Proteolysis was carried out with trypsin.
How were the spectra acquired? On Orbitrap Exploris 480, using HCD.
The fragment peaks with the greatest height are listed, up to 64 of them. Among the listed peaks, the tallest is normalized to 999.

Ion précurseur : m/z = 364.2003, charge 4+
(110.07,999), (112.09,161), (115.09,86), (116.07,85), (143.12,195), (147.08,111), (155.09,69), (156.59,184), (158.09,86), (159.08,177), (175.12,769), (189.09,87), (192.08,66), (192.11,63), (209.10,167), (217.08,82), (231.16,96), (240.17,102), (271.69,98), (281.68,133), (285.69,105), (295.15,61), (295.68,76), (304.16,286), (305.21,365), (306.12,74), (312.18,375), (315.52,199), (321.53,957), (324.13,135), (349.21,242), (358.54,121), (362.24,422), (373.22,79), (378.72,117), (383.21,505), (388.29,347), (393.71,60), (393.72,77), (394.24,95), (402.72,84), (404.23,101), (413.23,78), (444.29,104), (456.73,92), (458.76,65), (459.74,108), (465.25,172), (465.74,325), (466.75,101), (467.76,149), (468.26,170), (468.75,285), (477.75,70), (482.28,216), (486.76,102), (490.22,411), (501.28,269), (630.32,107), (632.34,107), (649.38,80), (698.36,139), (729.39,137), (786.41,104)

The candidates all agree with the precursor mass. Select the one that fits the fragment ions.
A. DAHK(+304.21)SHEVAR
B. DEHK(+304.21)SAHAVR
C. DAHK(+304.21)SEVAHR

Chosen: C (DAHK(+304.21)SEVAHR).

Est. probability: 0.99
Ions assigned: {"110.07": "imm H", "112.09": "imm R-NH3", "156.59": "y2^2", "158.09": "y1-NH3", "159.08": "a2", "175.12": "y1", "192.11": "y3^2", "295.15": "y2-NH3", "305.21": "intact tag", "306.12": "b3-H2O", "312.18": "y2", "324.13": "b3", "378.72": "b4^2", "383.21": "y3", "413.23": "b5-H2O^2", "477.75": "b6-H2O^2", "482.28": "y4", "486.76": "b6^2", "649.38": "internal K(+304.21)SE", "698.36": "y6"}